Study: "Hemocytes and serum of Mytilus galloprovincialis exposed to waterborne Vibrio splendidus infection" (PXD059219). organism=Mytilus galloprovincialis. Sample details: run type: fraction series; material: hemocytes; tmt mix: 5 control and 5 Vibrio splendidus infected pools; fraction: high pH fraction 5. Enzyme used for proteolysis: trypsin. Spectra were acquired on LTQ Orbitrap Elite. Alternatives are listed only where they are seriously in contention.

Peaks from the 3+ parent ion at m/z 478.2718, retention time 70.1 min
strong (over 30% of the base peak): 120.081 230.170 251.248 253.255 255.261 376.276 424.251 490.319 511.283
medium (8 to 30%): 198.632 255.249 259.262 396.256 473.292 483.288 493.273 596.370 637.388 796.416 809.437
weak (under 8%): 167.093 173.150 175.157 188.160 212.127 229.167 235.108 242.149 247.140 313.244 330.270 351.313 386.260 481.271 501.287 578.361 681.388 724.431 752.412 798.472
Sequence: [+229.1629]-H[+57.0215]SIGDFNK[+229.1629] (high, 90%)
Modified residues: a TMT 6/10/11-plex tag on the N-terminus, carbamidomethylation on H1 and a TMT 6/10/11-plex tag on K8
Chemical formula: C58[13C]8H103N15[15N]2O18
Calculated monoisotopic mass: 1431.7876 Da
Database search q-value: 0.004
Explained peaks: 230.170 [whole tag]; 424.251 [b1]; 120.081 [imm(F)]; 511.283 [b2]; 490.319 [y2]; 376.276 [y1]; 796.416 [b5]; 637.388 [y3]; 809.437 [y5]; 596.370 [a3]; 473.292 [y2-NH3]; 483.288 [a2]; 396.256 [a1]; 493.273 [b2-H2O]; 752.412 [y4]; 681.388 [b4]; 247.140 [b2-H2O^2+]